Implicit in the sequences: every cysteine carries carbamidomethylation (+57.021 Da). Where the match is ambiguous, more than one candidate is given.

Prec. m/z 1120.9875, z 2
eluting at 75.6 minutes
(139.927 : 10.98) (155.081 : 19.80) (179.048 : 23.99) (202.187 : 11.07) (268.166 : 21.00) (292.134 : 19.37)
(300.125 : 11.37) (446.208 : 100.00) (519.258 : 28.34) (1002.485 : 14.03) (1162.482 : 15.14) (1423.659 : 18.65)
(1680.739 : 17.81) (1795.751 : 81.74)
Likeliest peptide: AASGAERPDFCFLEEDPGLC
Posterior probability: 0.90
Modifications: only the fixed ones; Elemental formula: C95H141N25O34S2; Calculated monoisotopic mass: 2239.9514 Da; Bond coverage: 5 of 19; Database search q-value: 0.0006; Protein match: Tissue factor pathway inhibitor (Tfpi, O54819); Protein positions: 111-130; Order not shown by the fragments: A1-C11, F12-E15, P17-G18
Labelled peaks: int. PG at 155.08, y1 at 179.05, int. PGL at 268.17, y2 at 292.13, y4 at 446.21, b11 at 1162.48, b15 at 1680.74, b16 at 1795.75

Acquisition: Material from Mus musculus was analysed. Protease: trypsin. Instrument = Q Exactive; fragmentation = HCD.